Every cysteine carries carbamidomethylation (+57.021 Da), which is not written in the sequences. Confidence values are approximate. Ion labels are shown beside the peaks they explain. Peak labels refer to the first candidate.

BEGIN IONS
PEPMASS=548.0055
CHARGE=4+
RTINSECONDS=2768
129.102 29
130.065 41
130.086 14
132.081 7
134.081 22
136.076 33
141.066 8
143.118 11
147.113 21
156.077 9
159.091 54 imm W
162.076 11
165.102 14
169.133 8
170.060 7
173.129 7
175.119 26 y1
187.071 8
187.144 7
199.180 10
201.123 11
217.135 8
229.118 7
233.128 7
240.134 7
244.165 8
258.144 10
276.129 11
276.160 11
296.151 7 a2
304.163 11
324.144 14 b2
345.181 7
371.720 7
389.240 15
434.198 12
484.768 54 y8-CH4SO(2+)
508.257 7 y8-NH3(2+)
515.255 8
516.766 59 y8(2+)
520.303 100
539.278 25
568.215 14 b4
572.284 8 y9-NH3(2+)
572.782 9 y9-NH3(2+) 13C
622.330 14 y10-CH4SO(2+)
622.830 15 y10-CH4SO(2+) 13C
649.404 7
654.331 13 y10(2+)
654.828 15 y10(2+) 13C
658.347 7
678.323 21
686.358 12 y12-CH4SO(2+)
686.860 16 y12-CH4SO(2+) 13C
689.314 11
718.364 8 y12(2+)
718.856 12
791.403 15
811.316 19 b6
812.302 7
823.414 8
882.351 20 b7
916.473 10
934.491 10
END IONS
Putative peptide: HWN(deam)EWGAFQPQM(ox)Q(deam)SLRR
Confidence: tentative
Competing matches: HWN(deam)EWGAFQPQ(deam)M(ox)QSLRR (speculative)
The doubt is over which residue is modified.

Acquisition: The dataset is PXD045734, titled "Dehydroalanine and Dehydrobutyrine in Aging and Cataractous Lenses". Origin (species): Homo sapiens. The sample: material: lens fiber cells; extract: urea-insoluble fraction; lens region: inner nucleus. Digest: trypsin. The spectra come from Q Exactive, and fragmentation was by HCD.